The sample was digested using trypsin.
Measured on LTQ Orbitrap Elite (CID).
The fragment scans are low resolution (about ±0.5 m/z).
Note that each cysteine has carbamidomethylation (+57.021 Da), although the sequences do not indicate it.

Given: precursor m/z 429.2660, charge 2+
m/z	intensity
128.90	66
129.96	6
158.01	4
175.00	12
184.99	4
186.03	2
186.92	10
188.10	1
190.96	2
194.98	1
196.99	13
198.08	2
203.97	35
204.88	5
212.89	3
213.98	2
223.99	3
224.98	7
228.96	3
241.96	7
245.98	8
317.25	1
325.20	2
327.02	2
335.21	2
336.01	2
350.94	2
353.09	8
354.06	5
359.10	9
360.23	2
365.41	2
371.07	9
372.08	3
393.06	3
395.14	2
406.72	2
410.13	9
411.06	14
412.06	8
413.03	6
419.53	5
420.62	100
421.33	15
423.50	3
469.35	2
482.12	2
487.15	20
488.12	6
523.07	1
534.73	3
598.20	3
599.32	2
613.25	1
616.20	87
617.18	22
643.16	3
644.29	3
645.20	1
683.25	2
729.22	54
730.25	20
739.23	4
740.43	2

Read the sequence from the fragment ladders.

For the precursor at m/z 429.2660 in charge state 2+, the neutral mass is 856.517 Da.

Here is the y series, read from the C-terminus and starting from water plus a proton (19.018):
y1 175.00: +155.98 = R
y2 245.98: +70.98 = A
y3 359.10: +113.12 = L/I
y4 487.15: +128.05 = K/Q
y5 616.20: +129.05 = E
y6 729.22: +113.02 = L/I
Whole peptide (MH+) minus the last y ion: 128.30 = K/Q

The b-ion series, read from the N-terminus, with a start of 1.007 (one proton):
b2 241.96: +240.95 = a gap (could be K/Q + L/I, in either order)
b3 371.07: +129.11 = E
b ion 683.25: +312.18 = perhaps R + R
What remains between the final b ion and the whole peptide (MH+, less water)? 156.26 = R

Answer: the peptide is KIEQIAR, with calculated mass 856.513 Da. The ladders do not distinguish L from I or K from Q.

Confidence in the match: near certain, 99%
Peaks accounted for: [(175.00, "y1"), (245.98, "y2"), (359.10, "y3"), (487.15, "y4"), (616.20, "y5"), (729.22, "y6"), (241.96, "b2"), (371.07, "b3"), (683.25, "b6"), (158.01, "y1-NH3"), (228.96, "y2-NH3"), (598.20, "y5-H2O"), (223.99, "b2-H2O"), (224.98, "b2-NH3"), (353.09, "b3-H2O"), (360.23, "y3 M+1"), (488.12, "y4 M+1"), (617.18, "y5 M+1"), (730.25, "y6 M+1")]